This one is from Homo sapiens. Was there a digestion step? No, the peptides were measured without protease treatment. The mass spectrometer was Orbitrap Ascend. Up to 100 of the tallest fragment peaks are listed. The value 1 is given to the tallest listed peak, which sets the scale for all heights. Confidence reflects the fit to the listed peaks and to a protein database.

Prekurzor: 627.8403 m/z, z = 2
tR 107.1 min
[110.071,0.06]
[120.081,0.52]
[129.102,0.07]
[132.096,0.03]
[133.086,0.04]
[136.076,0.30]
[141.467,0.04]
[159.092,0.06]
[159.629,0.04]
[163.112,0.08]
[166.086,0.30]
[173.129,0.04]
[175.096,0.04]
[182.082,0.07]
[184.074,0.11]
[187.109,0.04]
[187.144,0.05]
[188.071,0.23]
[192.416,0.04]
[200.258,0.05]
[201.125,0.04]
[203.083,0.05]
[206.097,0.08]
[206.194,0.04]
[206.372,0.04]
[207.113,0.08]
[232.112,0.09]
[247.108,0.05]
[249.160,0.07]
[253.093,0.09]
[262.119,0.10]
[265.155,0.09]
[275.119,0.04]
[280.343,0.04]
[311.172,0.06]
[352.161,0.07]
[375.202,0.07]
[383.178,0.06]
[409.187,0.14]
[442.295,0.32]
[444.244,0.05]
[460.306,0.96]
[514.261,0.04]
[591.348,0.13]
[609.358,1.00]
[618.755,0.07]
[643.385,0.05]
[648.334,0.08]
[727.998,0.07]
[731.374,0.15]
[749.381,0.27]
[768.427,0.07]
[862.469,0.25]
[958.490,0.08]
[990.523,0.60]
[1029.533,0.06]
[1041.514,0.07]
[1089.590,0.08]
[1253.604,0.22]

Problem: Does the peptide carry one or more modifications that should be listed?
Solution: Modifications to report: none.

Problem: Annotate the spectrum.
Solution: 166.086 y1, 265.155 y2, 444.244 b4, 648.334 b6, 749.381 b7, 862.469 b8, 990.523 b9, 1089.590 b10, 375.202 y3-18, 731.374 b7-18, 120.081 imm(F)

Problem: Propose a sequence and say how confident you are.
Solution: KSLDGFTIQVF
Conf.: firm
Next best: none in contention

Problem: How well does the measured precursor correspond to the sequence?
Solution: The theoretical value, m/z 627.8401, yields a relative error of +0.4 ppm.

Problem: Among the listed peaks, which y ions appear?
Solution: y1 and y2.